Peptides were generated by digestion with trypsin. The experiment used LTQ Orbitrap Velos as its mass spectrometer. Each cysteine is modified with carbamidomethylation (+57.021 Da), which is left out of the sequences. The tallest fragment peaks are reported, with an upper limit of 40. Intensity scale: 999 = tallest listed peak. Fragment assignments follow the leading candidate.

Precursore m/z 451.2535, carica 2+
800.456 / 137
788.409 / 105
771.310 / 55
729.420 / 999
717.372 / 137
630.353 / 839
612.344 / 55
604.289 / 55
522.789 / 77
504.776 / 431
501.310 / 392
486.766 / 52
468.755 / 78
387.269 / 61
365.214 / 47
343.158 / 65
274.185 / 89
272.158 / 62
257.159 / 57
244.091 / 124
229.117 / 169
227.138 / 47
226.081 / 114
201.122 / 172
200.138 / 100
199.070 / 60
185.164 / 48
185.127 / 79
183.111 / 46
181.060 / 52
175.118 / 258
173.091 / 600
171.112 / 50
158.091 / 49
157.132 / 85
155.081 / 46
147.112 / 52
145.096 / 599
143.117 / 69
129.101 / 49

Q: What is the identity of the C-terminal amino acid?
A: R (arginine).

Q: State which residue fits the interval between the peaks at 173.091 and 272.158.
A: The difference is 99.067, which corresponds to valine (V), residue mass 99.068.

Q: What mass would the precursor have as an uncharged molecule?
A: Multiplying (m/z − 1.00728) by 2 gives a neutral mass of 900.492 Da.

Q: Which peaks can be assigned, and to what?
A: internal-AV-CO = 143.12; a2 = 145.10; b2-H2O = 155.08; y1-NH3 = 158.09; internal-AV = 171.11; b2 = 173.09; y1 = 175.12; internal-VE-CO = 201.12; internal-EN-H2O = 226.08; internal-VE = 229.12; internal-EN = 244.09; y2-NH3 = 257.16; b3 = 272.16; y2 = 274.19; internal-VEN = 343.16; y6 2+ = 365.21; y3 = 387.27; y4 = 501.31; y5-H2O = 612.34; y5 = 630.35; y6 = 729.42; y7 = 800.46

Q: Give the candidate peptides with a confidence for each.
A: TAVENLVR
Certainty: probable

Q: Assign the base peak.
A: The ion at m/z 729.420 is y6, corresponding to the last 6 residues (VENLVR), charge 1+.

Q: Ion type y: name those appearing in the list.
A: y1, y2, y3, y4, y5, y6 and y7.

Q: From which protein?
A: Vinculin (MGAL_10B058989, A0A8B6BJ49), residues 48 to 55.